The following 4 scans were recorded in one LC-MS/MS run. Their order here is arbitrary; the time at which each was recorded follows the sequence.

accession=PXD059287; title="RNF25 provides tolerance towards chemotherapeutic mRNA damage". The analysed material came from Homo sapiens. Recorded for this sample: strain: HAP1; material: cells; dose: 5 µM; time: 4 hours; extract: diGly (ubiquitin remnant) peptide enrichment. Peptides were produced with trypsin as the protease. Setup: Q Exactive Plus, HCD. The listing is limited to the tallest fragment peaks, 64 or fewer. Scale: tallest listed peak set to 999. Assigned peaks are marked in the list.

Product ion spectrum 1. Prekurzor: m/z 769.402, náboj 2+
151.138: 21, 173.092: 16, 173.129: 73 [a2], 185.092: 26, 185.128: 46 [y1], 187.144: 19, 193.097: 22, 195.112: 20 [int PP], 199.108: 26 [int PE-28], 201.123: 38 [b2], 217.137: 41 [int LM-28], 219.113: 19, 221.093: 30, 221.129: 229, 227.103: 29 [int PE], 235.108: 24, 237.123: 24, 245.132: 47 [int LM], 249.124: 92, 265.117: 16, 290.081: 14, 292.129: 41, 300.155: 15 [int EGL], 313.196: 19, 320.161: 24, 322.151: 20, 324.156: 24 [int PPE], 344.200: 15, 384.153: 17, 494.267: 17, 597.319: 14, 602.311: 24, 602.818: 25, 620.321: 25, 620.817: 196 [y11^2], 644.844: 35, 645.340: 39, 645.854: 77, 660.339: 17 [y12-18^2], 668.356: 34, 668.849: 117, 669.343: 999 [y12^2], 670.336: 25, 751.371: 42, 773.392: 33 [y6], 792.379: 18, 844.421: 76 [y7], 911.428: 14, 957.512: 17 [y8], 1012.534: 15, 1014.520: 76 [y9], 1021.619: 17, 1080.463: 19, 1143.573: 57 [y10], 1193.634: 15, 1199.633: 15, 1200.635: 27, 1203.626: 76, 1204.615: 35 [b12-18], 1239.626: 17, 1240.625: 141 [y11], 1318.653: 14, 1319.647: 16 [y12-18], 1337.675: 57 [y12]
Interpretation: SIPPEGLAQSELMR[+10.0083]
Assignment confidence: high
Retention time: 55.9 min

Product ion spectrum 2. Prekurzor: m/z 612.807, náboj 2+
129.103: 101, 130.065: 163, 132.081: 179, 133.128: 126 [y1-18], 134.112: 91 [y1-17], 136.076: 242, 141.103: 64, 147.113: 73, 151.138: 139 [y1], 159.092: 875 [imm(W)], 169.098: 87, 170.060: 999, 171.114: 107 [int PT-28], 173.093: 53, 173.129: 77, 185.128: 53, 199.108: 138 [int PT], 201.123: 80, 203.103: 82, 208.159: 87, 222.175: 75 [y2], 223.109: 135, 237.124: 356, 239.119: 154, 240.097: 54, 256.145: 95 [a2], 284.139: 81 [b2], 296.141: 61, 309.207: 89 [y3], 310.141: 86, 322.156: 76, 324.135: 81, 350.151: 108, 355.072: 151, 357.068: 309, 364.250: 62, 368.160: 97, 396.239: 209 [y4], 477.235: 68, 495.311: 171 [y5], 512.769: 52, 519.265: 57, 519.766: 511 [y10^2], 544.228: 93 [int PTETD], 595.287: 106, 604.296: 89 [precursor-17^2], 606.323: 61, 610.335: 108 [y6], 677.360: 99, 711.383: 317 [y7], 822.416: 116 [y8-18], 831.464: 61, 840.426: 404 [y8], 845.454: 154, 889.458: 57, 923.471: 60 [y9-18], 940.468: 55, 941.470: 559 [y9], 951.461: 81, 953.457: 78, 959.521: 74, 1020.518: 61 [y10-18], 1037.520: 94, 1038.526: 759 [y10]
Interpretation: WPTETDVSSAK[+4.0251]
Assignment confidence: high
Retention time: 37.4 min

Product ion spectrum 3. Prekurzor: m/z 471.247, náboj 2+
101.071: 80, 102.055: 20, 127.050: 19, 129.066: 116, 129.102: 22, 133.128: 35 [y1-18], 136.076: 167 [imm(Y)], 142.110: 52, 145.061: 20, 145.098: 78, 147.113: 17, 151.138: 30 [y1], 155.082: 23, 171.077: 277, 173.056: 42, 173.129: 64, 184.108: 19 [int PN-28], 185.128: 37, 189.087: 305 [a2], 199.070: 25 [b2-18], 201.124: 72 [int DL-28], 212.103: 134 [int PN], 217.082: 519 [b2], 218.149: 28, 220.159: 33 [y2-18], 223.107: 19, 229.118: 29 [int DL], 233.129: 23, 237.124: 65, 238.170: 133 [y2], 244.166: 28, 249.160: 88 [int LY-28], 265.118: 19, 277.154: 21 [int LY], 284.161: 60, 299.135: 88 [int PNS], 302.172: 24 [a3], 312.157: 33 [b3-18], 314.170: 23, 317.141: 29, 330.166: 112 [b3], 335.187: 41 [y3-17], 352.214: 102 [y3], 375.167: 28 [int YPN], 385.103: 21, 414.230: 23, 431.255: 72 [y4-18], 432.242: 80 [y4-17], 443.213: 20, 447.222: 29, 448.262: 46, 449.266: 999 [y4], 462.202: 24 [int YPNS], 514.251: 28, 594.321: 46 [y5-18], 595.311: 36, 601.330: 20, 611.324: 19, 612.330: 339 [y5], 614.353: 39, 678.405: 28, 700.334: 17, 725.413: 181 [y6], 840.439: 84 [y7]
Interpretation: TDLYPNSK[+4.0251]
Assignment confidence: high
Retention time: 26.8 min

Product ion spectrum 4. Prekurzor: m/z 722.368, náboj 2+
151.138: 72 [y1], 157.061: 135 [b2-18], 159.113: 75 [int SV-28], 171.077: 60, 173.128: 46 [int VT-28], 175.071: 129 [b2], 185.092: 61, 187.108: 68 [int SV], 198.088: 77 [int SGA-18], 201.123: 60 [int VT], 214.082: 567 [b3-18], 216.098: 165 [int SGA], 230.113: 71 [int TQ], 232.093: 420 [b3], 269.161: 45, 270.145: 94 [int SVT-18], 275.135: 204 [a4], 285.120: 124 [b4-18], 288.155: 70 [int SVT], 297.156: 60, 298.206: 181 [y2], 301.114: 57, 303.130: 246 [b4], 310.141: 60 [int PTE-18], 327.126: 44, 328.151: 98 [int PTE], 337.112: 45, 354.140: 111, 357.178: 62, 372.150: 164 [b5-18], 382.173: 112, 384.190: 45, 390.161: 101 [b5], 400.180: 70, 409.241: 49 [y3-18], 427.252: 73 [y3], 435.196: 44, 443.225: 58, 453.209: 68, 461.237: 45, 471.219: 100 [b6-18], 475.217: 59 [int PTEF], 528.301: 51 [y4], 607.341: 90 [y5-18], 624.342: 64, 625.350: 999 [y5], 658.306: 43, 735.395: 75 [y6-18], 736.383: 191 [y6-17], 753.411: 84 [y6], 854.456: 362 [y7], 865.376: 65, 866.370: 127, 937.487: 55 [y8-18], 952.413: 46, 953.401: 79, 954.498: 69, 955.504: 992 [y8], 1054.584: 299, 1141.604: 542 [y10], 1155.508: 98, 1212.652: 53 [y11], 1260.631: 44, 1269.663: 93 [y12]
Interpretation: SSGASVTTQPTEFK[+4.0251]
Assignment confidence: high
Retention time: 34.1 min